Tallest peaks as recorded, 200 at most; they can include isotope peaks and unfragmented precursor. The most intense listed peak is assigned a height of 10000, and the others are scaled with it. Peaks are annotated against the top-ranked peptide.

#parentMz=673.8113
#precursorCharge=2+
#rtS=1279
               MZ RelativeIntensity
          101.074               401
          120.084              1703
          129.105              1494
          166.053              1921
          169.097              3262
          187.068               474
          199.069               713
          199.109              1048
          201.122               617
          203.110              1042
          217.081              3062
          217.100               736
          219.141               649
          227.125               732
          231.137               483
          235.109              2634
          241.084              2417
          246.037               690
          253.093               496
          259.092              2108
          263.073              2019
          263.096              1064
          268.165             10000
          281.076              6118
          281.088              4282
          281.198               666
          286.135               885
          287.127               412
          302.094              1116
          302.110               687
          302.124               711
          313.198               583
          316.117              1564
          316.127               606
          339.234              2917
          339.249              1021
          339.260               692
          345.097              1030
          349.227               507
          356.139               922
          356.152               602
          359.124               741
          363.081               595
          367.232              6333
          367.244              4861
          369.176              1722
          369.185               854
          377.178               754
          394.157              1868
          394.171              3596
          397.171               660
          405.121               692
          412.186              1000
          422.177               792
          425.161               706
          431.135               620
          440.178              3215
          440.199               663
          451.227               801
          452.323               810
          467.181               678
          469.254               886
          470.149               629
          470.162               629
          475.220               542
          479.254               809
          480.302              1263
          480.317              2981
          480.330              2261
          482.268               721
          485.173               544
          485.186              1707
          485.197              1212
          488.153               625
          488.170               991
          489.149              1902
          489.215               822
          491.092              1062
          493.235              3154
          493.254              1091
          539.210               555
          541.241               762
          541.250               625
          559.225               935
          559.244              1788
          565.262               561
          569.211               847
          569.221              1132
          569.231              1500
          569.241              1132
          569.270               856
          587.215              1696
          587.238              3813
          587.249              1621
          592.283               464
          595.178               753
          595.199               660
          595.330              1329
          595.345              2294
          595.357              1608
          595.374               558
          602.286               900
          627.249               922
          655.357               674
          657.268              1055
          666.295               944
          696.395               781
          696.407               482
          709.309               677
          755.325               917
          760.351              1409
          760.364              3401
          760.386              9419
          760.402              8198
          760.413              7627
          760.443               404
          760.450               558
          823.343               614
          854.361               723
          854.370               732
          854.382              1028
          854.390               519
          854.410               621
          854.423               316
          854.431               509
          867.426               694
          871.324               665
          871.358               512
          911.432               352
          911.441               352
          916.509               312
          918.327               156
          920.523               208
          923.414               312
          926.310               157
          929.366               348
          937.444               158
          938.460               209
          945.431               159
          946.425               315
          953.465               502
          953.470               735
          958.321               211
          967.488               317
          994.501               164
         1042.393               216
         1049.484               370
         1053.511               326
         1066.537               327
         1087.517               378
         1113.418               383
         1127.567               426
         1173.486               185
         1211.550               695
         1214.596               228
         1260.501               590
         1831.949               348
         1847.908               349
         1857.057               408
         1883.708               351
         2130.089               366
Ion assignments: y1 (166.053) | y2 (281.076) | y3 (394.171) | y4 (493.235) | y7 (760.386) | b3 (302.094) | b4 (431.135) | b5 (488.170) | b6 (587.238) | b8 (755.325) | b9 (854.382) | b10 (953.470) | b11 (1066.537) | y2-CH4SO (217.081) | y2-H2O (263.073) | y4-H2O (475.220) | y7-CH4SO (696.395) | b5-H2O (470.149) | b6-H2O (569.221) | internal VPA (268.165) | internal EEG (316.117) | internal PAVVI (480.317) | internal PAVVID (595.345)
Likeliest peptide: GDEEGVPAVVIDM[Oxidation]
ID confidence: almost certain
Elemental formula: C56H91N13O23S
Precursor mass error: +0.7 ppm
Intensity explained: 29%
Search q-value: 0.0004
Protein match: Plastin-2 (LCP1, P13796)
Protein positions: 310-322
Protein's organism: Homo sapiens
Observed mass: 1345.608 Da

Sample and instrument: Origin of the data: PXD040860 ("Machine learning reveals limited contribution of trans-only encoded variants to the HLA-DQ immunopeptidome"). The biological source of the sample is Homo sapiens. The sample: run type: fraction series; strain: IHW09090; material: HLA-homozygous B lymphoblastoid cells; medium: RPMI with 15% fetal bovine serum and sodium pyruvate; extract: HLA-DQ-bound peptides (SPVL3 antibody affinity eluate); fraction: RP-HPLC fraction 20. Digestion protocol: none (no protease). Which instrument? TripleTOF 5600.